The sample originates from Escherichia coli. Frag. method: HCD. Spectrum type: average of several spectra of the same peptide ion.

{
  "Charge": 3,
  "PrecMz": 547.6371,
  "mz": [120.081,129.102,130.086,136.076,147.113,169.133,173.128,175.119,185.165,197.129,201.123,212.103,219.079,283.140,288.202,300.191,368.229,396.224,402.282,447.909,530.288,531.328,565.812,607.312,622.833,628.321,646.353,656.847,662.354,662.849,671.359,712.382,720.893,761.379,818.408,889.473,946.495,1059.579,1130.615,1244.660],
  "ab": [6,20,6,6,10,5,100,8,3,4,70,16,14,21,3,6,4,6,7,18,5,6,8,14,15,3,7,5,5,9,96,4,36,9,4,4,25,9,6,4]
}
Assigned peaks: 147.113 [y1 +K] | 402.282 [y3 +VR] | 531.328 [y4 +E] | 646.353 [y5 +D] | 761.379 [y6 +D] | 889.473 [y7 +K] | 946.495 [y8 +G] | 1059.579 [y9 +L] | 530.288 [y9++] | 1130.615 [y10 +A] | 565.812 [y10++] | 1244.660 [y11 +N] | 622.833 [y11++] | 671.359 [y12++ +P] | 447.909 [y12+++] | 720.893 [y13++ +V] | 201.123 [b2 +SI] | 300.191 [b3 +V] | 129.102 [y1-H2O] | 130.086 [y1-NH3] | 662.354 [y12-H2O++] | 662.849 [y12-NH3++] | 712.382 [y13-NH3++] | 173.128 [a2] | 169.133 [internal VP-CO] | 197.129 [internal VP] | 212.103 [internal PN] | 283.140 [internal PNA] | 396.224 [internal PNAL]
Interpretation: SIVPNALGKDDEVRK (99%)
Modifications: none; Formula: C70H121N21O24; Calculated monoisotopic mass: 1639.8893 Da; Matched intensity: 88%; Bond coverage: 12 of 14; From protein: Formate acetyltransferase 1 (pflB, P09373)